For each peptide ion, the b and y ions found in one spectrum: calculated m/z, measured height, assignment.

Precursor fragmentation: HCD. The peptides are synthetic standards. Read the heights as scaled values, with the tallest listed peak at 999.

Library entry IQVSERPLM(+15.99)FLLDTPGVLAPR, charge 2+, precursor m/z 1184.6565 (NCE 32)
175.119 -> 59 [y1]
242.150 -> 118 [b2]
272.172 -> 88 [y2]
341.218 -> 29 [b3]
343.209 -> 59 [y3]
709.436 -> 118 [y7]
713.394 -> 118 [b6]
810.483 -> 999 [y8]
906.514 -> 59 [y16 2+]
925.510 -> 59 [y9]
1038.594 -> 59 [y10]
1151.678 -> 29 [y11]
1558.830 -> 264 [b13]
1655.919 -> 59 [y15]

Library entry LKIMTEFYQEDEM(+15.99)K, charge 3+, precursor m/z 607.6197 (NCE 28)
147.113 -> 108 [y1]
242.186 -> 203 [b2]
294.148 -> 243 [y2]
334.134 -> 13 [y5 2+]
355.270 -> 95 [b3]
358.704 -> 54 [b6 2+]
398.163 -> 149 [y6 2+]
423.191 -> 122 [y3]
432.238 -> 40 [b7 2+]
479.695 -> 189 [y7 2+]
486.311 -> 108 [b4]
513.770 -> 27 [b8 2+]
538.218 -> 459 [y4]
553.229 -> 122 [y8 2+]
587.359 -> 81 [b5]
667.260 -> 999 [y5]
668.274 -> 257 [y10 2+]
716.401 -> 472 [b6]
795.319 -> 770 [y6]
854.384 -> 27 [y13 2+]
863.470 -> 878 [b7]
958.382 -> 405 [y7]
1026.533 -> 203 [b8]
1105.451 -> 95 [y8]
1154.591 -> 27 [b9]
1234.493 -> 27 [y9]
1335.541 -> 40 [y10]

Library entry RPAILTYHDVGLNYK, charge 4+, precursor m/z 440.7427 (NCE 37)
147.113 -> 220 [y1]
254.161 -> 200 [b2]
310.176 -> 190 [y2]
325.198 -> 999 [b3]
424.219 -> 120 [y3]
438.282 -> 659 [b4]
473.243 -> 270 [y8 2+]
534.285 -> 10 [b9 2+]
537.303 -> 40 [y4]
551.366 -> 50 [b5]
554.775 -> 40 [y9 2+]
594.325 -> 130 [y5]
605.299 -> 40 [y10 2+]
661.841 -> 10 [y11 2+]
693.393 -> 110 [y6]
808.420 -> 190 [y7]
815.477 -> 20 [b7]
945.479 -> 100 [y8]

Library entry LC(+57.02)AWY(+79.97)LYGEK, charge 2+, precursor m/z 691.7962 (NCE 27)
147.113 -> 40 [y1]
274.122 -> 440 [b2]
276.155 -> 10 [y2]
333.177 -> 90 [y3]
345.159 -> 170 [b3]
496.240 -> 100 [y4]
519.720 -> 40 [y7 2+]
531.238 -> 30 [b4]
555.239 -> 50 [y8 2+]
609.324 -> 90 [y5]
635.254 -> 340 [y9 2+]
774.268 -> 30 [b5]
852.354 -> 270 [y6]
887.352 -> 20 [b6]
1038.433 -> 450 [y7]
1050.416 -> 10 [b7]
1109.470 -> 999 [y8]
1269.501 -> 70 [y9]

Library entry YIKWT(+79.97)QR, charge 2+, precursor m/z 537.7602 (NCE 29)
175.119 -> 290 [y1]
277.155 -> 310 [b2]
303.178 -> 579 [y2]
399.687 -> 589 [y5 2+]
456.229 -> 220 [y6 2+]
484.192 -> 120 [y3]
670.271 -> 270 [y4]
798.366 -> 999 [y5]

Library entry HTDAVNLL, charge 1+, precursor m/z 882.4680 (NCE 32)
239.114 -> 719 [b2]
354.141 -> 539 [b3]
425.178 -> 999 [b4]
524.246 -> 939 [b5]
638.289 -> 809 [b6]
751.373 -> 609 [b7]

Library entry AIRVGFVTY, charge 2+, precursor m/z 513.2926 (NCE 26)
182.081 -> 729 [y1]
185.128 -> 20 [b2]
283.129 -> 899 [y2]
322.698 -> 10 [b6 2+]
341.230 -> 70 [b3]
372.232 -> 50 [b7 2+]
382.197 -> 30 [y3]
422.756 -> 310 [b8 2+]
440.298 -> 30 [b4]
497.319 -> 30 [b5]
644.388 -> 200 [b6]
685.356 -> 20 [y6]
743.456 -> 999 [b7]
841.457 -> 60 [y7]
844.504 -> 589 [b8]

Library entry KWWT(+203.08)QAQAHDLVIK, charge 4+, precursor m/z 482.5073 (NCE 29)
147.113 -> 999 [y1]
260.197 -> 615 [y2]
315.182 -> 154 [b2]
362.721 -> 154 [y6 2+]
398.240 -> 128 [y7 2+]
561.817 -> 103 [y10 2+]
587.376 -> 179 [y5]
724.435 -> 384 [y6]
795.472 -> 615 [y7]
923.531 -> 128 [y8]
994.568 -> 154 [y9]

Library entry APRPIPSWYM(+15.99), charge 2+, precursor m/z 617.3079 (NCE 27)
166.053 -> 709 [y1]
325.198 -> 110 [b3]
329.117 -> 809 [y2]
453.253 -> 70 [b8 2+]
515.196 -> 90 [y3]
534.785 -> 80 [b9 2+]
535.335 -> 589 [b5]
581.789 -> 10 [y9 2+]
602.228 -> 20 [y4]
632.388 -> 30 [b6]
699.281 -> 400 [y5]
719.420 -> 280 [b7]
905.499 -> 999 [b8]
909.417 -> 60 [y7]
1068.562 -> 649 [b9]

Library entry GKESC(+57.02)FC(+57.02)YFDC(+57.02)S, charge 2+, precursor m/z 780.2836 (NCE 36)
106.050 -> 90 [y1]
186.124 -> 290 [b2]
266.081 -> 999 [y2]
315.166 -> 140 [b3]
355.152 -> 20 [b6 2+]
381.107 -> 110 [y3]
402.198 -> 110 [b4]
528.176 -> 60 [y4]
562.229 -> 170 [b5]
709.297 -> 250 [b6]
869.328 -> 250 [b7]
1032.391 -> 200 [b8]
1179.460 -> 40 [b9]
1294.487 -> 130 [b10]